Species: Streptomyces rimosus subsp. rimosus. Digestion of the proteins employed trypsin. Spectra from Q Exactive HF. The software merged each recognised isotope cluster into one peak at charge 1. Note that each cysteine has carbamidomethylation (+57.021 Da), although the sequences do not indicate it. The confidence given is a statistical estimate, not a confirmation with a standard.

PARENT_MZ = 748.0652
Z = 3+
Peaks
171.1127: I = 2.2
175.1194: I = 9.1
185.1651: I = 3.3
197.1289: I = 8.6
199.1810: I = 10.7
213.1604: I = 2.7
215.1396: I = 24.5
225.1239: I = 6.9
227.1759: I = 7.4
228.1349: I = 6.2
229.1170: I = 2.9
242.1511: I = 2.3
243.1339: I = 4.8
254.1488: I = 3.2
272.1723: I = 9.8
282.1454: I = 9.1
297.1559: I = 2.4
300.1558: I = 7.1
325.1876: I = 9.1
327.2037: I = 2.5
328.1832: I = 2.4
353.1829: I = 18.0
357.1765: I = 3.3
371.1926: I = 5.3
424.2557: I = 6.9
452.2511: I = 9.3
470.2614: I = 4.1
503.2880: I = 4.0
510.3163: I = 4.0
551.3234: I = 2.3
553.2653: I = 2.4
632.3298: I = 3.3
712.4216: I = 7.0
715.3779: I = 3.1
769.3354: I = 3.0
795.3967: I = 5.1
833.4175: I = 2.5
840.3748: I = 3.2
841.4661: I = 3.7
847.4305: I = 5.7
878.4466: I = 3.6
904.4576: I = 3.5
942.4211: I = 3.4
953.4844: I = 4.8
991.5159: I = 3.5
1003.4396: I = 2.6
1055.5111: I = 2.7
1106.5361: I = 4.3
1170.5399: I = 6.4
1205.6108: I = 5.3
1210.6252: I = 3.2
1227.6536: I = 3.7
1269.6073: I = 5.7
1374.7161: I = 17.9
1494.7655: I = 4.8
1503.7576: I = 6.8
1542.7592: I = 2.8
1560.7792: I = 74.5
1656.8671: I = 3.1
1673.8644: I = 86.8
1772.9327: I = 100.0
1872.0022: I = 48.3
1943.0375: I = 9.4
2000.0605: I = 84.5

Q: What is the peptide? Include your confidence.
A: EIGAVVLGEFSGIEEGQPVRR
How sure: 99%

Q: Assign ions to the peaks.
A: 1772.9327 [y(16)] | 1673.8644 [y(15)] | 2000.0605 [y(19)] | 1560.7792 [y(14)] | 1872.0022 [y(17)] | 215.1396 [a(2)] | 353.1829 [b(4)-H2O] | 1374.7161 [y(12)] | 1943.0375 [y(18)] | 452.2511 [b(5)-H2O] | 282.1454 [b(3)-H2O] | 325.1876 [internal QPV] | 175.1194 [y(1)] | 197.1289 [internal PV] | 300.1558 [b(3)] | 712.4216 [y(6)] | 225.1239 [b(2)-H2O] | 1503.7576 [y(13)] | 228.1349 [internal GAV] | 371.1926 [b(4)] | 953.4844 [y(8)-NH3] | 243.1339 [b(2)] | 470.2614 [b(5)] | 510.3163 [y(4)-NH3] | 841.4661 [y(7)] | 1227.6536 [y(11)] | 185.1651 [internal VL-CO] | 1210.6252 [y(11)-NH3] | 1542.7592 [y(14)-H2O] | 213.1604 [internal VL] | 327.2037 [internal GAVV] | 551.3234 [b(6)-H2O] | 242.1511 [internal IGA] | 171.1127 [internal IG]

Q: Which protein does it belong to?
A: ATP synthase subunit alpha (atpA, A0ABY3Z0A8), residues 74 to 94.

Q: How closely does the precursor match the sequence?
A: Calculation gives m/z 748.0657, hence an error of -0.7 ppm.